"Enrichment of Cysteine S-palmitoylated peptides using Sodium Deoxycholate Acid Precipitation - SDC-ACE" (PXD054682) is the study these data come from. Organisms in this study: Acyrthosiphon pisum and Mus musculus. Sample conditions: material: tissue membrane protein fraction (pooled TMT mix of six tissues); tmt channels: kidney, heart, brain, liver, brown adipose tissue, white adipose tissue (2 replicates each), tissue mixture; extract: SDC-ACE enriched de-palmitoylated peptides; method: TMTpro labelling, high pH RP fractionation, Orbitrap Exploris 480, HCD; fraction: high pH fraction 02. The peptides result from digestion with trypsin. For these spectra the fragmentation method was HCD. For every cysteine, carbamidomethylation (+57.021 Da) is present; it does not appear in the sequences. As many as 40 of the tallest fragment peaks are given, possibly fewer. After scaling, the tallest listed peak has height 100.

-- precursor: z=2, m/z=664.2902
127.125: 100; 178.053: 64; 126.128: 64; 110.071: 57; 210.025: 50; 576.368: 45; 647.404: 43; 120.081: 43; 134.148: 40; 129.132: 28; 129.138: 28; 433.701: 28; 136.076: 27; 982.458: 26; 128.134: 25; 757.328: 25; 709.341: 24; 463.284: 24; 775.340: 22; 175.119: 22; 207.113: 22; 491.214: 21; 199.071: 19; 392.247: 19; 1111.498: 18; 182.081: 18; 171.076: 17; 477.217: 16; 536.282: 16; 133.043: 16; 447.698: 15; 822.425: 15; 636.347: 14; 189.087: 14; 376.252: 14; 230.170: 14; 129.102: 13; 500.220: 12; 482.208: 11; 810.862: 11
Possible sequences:
* ESECIRHSFY | near certain, 99%
Modified residues: only the fixed ones | Bond coverage: 7 of 9 | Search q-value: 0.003 | From protein: Integrin alpha-1 (Itga1, Q3V3R4) | Organism: Mus musculus | Measured neutral mass: 1326.566 Da
Matched peaks:
m/z 110.07: immonium H
m/z 120.08: immonium F
m/z 136.08: immonium Y
m/z 982.46: y7
m/z 757.33: b6-18
m/z 709.34: y5
m/z 775.34: b6
m/z 491.21: b8-18^2
m/z 199.07: b2-18
m/z 1111.50: y8
m/z 182.08: y1
m/z 133.04: immonium C(cam)
m/z 447.70: b7-18^2
m/z 822.43: y6
m/z 189.09: a2
m/z 500.22: b8^2